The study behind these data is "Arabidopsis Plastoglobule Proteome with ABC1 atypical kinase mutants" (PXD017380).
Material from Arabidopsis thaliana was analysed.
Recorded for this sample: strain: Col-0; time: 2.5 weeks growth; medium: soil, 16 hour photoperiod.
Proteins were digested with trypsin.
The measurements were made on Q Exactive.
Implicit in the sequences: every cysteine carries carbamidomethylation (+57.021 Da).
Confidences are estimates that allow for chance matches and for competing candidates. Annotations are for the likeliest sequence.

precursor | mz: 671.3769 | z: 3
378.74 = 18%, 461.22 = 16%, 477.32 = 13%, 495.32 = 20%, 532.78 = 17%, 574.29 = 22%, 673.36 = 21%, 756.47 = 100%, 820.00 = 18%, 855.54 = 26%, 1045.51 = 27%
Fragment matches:
ion	m/z
y7	756.47
y7++	378.74
y8 +V	855.54
b5	574.29
b6 +V	673.36
Putative peptide: M(+15.99)VDVLVEQNIVPGIKVDK (confidence 60%)
Observed mass: 2011.109 Da